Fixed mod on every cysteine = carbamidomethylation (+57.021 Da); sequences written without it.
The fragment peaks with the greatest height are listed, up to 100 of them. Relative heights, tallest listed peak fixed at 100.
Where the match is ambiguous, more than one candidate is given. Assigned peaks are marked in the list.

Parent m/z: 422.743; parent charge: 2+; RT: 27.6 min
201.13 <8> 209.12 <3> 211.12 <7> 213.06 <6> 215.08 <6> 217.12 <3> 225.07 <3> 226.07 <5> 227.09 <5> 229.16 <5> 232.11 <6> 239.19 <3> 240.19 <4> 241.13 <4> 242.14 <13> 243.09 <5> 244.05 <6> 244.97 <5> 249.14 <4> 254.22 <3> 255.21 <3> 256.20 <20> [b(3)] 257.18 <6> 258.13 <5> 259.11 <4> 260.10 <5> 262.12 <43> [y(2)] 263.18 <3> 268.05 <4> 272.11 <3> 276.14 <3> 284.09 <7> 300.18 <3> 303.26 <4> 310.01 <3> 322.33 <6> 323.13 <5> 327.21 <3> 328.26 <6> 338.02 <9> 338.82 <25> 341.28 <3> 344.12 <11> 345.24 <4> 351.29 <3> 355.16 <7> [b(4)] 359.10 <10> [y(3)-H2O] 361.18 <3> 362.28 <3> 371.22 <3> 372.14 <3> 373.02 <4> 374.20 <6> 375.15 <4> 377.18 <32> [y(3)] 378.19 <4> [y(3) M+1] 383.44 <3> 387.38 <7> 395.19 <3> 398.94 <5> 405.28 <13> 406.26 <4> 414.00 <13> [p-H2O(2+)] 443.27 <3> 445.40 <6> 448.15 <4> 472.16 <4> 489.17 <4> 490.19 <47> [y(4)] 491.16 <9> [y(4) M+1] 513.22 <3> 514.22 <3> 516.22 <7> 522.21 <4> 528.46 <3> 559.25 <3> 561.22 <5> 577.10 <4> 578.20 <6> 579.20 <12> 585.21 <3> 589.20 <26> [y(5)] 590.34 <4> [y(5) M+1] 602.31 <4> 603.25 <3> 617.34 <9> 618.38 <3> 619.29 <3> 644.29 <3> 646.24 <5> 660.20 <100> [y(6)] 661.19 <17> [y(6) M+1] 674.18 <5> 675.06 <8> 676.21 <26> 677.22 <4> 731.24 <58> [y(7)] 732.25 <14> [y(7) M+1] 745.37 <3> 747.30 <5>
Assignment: LAAVLDDK, probability 99%
Cleavages seen: 6 of 7; From protein: UDP-N-acetylbacillosamine N-acetyltransferase (epsM, P71063); Protein's organism: Bacillus subtilis; Neutral mass: 843.471 Da

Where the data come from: The sample was obtained from Bacillus subtilis subsp. subtilis NCIB 3610 = ATCC 6051 = DSM 10. The sample: strain: NCIB 3610; material: pellicle biofilm cells; time: 32 h. Enzyme: trypsin. These are HCD spectra. Fragments were measured at unit resolution, so match them within 0.5 m/z.